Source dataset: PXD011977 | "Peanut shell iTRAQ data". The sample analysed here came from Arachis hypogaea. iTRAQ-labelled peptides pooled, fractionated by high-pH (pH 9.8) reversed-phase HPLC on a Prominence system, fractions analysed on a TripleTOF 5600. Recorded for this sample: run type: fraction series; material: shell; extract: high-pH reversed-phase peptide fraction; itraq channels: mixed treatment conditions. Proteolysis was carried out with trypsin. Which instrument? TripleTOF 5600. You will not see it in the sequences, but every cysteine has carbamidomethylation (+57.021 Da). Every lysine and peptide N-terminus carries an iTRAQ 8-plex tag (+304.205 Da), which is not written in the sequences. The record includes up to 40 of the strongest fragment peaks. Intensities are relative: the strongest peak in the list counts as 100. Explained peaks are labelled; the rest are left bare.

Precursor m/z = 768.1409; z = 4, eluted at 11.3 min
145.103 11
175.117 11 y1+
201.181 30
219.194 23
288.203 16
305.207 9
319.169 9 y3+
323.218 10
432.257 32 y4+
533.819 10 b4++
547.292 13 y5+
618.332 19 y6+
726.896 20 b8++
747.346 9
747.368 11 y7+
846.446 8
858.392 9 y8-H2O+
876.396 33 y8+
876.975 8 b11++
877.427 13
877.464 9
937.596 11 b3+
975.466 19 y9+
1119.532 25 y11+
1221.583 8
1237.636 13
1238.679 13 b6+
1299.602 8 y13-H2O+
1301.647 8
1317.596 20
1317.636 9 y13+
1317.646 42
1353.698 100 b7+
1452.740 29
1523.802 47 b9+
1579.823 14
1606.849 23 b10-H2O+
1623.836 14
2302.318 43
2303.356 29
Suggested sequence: KAEEGDDVATQPTGSVEEADLGSR 99%
Calculated monoisotopic mass: 3068.5359 Da
Precursor error: -0.5 ppm
Matched intensity: 55%
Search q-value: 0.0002
Protein match: CAF-1 p60 homolog (Ahy_B03g063662, A0A444ZXQ7)
Position in protein: 498-521
Residues whose order the peaks leave open: K1-E3, G5-D6, T10-Q11, P12-T13, G14-S15, G22-S23